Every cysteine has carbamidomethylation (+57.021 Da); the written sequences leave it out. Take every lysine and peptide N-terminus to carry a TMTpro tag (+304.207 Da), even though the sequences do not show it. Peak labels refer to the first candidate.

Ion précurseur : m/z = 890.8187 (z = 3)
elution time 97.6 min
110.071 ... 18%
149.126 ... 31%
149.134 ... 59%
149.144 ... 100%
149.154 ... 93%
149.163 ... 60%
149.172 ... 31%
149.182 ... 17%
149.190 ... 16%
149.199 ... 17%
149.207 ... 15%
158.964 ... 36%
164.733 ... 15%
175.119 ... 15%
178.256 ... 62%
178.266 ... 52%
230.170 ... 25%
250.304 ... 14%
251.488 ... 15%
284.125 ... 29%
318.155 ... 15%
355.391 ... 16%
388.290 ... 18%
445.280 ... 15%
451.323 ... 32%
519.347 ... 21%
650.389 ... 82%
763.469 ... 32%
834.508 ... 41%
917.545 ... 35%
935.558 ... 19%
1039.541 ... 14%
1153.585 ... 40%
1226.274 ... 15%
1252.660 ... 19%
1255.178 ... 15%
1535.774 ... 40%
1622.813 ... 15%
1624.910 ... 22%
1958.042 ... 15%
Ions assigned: y1+ at 175.119, internal-PAD at 284.125, b2+ at 519.347, b3+ at 650.389, b4+ at 763.469, b5+ at 834.508, b6-H2O+ at 917.545, b6+ at 935.558, y9+ at 1039.541, y10+ at 1153.585, y11+ at 1252.660, y14+ at 1535.774, y15+ at 1622.813
Putative peptide: TIMIATISPADVNYGETLSTLR (very strong)
Formula: C111[13C]7H197N27[15N]2O38S
Precursor error: +2.7 ppm
Share of listed intensity explained: 32%
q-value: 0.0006
Protein: Kinesin-like protein KIF16B (Kif16b, B1AVY7)
Position in protein: 329-350
Species: Mus musculus
Observed mass: 2669.434 Da
Order not shown by the fragments: T1-I2, P9-D11, Y14-L21

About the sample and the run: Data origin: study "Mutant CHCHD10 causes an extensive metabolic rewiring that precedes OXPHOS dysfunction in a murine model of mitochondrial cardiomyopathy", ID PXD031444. Species sampled: Mus musculus. Experimental condition: material: heart. The proteins had been digested by trypsin. Fragmentation: HCD; instrument: Orbitrap Fusion Lumos.